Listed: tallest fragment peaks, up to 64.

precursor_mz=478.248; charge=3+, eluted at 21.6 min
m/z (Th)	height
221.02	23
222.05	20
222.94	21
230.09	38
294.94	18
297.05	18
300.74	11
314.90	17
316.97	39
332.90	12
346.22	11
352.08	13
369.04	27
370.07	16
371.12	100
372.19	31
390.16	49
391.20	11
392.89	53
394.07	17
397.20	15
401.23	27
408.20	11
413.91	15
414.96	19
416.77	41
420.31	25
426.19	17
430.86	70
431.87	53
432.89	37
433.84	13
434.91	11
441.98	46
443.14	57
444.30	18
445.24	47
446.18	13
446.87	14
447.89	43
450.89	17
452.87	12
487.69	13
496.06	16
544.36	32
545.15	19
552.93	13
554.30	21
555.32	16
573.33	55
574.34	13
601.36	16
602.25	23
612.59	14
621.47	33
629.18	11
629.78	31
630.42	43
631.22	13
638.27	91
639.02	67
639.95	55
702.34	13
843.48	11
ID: (+229.16)-GRQC(+57.02)EINNGR
Conf.: 99%
Alternatives: none
Formula: C53[13C]4H98N21[15N]O19S
Monoisotopic mass: 1431.7204 Da
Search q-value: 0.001
Taxon: Pelagomonas calceolata
Observed mass: 1431.722 Da
Stretches of unproven order: G1-R2, Q3-C4, I6-N7
Peak identities: 346.22 [y(3)] | 573.33 [y(5)] | 702.34 [y(6)] | 352.08 [y(6)(2+)] | 496.06 [y(8)(2+)] | 430.86 [b(5)(2+)] | 544.36 [b(7)(2+)] | 601.36 [b(8)(2+)] | 629.78 [b(9)(2+)] | 554.30 [b(3)-NH3] | 574.34 [y(5) M+1]

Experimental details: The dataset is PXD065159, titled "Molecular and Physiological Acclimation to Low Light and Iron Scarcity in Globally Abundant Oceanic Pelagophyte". Organism of origin: Pelagomonas calceolata. Conditions of this sample: strain: CCMP1756; material: cells; medium: Aquil synthetic seawater; mixed conditions: iron replete, deplete and resupply at high and low light, day and night, plus pooled reference; fraction: 10. The digest was prepared with trypsin. Data were collected with CID fragmentation on LTQ Orbitrap Velos. Fragment m/z values are accurate only to about 0.5.